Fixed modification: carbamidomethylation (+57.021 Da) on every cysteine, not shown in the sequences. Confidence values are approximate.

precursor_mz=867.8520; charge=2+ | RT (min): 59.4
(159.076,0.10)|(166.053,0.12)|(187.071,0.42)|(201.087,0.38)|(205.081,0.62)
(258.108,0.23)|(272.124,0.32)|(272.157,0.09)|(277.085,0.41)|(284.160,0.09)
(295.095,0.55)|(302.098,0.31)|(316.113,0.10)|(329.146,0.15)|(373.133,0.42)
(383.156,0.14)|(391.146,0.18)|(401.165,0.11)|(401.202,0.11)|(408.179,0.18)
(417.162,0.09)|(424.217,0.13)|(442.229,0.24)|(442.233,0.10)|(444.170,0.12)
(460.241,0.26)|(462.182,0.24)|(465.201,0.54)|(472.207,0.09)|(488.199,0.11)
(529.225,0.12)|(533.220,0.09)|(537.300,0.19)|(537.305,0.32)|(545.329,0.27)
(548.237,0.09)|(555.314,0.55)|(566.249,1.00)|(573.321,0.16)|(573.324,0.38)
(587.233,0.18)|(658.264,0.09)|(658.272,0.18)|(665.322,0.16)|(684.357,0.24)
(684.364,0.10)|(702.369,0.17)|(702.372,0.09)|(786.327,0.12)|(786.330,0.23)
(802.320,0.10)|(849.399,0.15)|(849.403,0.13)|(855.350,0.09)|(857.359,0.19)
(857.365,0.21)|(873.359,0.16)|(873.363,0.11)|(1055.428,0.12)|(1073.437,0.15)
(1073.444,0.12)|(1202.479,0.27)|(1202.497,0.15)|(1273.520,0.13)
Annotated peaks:
y2-H2O 187.071
b2 201.087
y2 205.081
int EAG 258.108
b3 272.124
int GED 302.098
y3-H2O 316.113
int EQA 329.146
y4-H2O 373.133
b4-H2O 383.156
y4 391.146
b4 401.165
int ASEE 417.162
y5-H2O 444.170
y5 462.182
b5 472.207
b6 529.225
y6 533.220
b7 658.264
b8 786.327
b9 857.365
b11-H2O 1055.428
b11 1073.437
b12 1202.479
b13 1273.520
Peptide call: AEAEAGEQASEEAAGEDA
Estimated probability: 99%
Modified residues: none
Formula: C67H103N19O35
Matched intensity: 38%
Bond coverage: 13 of 17
From protein: Small ribosomal subunit protein bS16 (rpsP, A0A0V8RT12)
Location: 138-155
Protein's organism: Schaalia odontolytica
Measured neutral mass: 1733.689 Da
Order not fixed by the main ion series: A1-E2, S10-E11, G15-E16, D17-A18

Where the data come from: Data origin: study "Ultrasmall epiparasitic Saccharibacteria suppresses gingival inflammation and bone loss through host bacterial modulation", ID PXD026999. Species: Schaalia odontolytica. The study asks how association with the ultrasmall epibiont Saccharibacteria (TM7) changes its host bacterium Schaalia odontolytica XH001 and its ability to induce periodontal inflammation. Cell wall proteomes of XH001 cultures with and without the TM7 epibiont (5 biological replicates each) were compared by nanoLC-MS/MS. Sample details: material: cell wall; medium: brain heart infusion (BHI) broth; time: 24 h growth; extract: mutanolysin-released cell wall proteins. Protease: trypsin. The peptides were measured on Orbitrap Fusion.